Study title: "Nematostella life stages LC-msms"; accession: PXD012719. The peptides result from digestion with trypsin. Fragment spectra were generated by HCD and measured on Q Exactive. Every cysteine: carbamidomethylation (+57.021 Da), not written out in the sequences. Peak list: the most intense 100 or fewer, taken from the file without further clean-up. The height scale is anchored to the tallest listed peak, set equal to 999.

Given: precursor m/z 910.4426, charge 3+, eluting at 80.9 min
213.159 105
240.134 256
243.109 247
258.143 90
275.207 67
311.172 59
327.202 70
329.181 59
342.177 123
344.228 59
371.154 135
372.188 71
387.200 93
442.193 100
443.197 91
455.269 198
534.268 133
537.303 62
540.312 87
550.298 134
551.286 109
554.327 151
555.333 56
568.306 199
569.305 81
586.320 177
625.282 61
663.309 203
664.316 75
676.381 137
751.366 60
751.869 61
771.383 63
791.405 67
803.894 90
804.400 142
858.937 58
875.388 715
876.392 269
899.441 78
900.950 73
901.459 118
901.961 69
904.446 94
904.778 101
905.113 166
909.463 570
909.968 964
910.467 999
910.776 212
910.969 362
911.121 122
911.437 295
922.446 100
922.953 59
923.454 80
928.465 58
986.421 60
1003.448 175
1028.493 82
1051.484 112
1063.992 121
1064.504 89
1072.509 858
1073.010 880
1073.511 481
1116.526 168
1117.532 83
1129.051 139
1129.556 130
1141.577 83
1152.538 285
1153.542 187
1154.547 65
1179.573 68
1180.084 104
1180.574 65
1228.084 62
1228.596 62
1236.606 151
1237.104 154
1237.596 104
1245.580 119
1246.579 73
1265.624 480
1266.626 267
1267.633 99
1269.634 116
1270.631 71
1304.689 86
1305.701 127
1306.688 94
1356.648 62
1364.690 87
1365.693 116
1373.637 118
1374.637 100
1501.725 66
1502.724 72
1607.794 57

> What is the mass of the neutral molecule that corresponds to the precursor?
The m/z less the proton mass (1.00728), all multiplied by 3, is 2728.306 Da.

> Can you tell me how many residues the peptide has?
23 residues long.

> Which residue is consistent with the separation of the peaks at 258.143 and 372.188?
For a gap of 114.045, the match is asparagine (N), with residue mass 114.043.

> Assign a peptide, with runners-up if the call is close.
EKNTLPSDETIKQELQPDEFPDR (confidence 0.99)

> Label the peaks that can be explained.
387.20 -> y3, 534.27 -> y4, 663.31 -> y5, 875.39 -> y7, 1003.45 -> y8, 1116.53 -> y9, 1245.58 -> y10, 1373.64 -> y11, 1501.73 -> y12, 751.37 -> y12²⁺, 1072.51 -> y18²⁺, 1129.05 -> y19²⁺, 1179.57 -> y20²⁺, 1236.61 -> y21²⁺, 258.14 -> b2, 372.19 -> b3, 586.32 -> b5, 986.42 -> y8-NH3, 1063.99 -> y18-NH3²⁺, 1228.08 -> y21-NH3²⁺, 240.13 -> b2-H2O, 568.31 -> b5-H2O, 904.45 -> parent-H2O³⁺, 311.17 -> int NTL-H2O, 329.18 -> int NTL, 569.31 -> b5-H2O isotope, 664.32 -> y5 isotope, 751.87 -> y12²⁺ isotope, 876.39 -> y7 isotope, 904.78 -> parent-H2O³⁺ isotope, 905.11 -> parent-H2O³⁺ 2nd isotope, 1073.01 -> y18²⁺ isotope, 1073.51 -> y18²⁺ 2nd isotope, 1117.53 -> y9 isotope, 1129.56 -> y19²⁺ isotope, 1180.08 -> y20²⁺ isotope, 1228.60 -> y21-NH3²⁺ isotope, 1237.10 -> y21²⁺ isotope, 1237.60 -> y21²⁺ 2nd isotope, 1246.58 -> y10 isotope, 1374.64 -> y11 isotope, 1502.72 -> y12 isotope

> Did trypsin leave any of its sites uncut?
It contains 2, located after K2 and K12.

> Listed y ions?
y3, y4, y5, y7, y8, y9, y10, y11, y12, y18, y19, y20 and y21.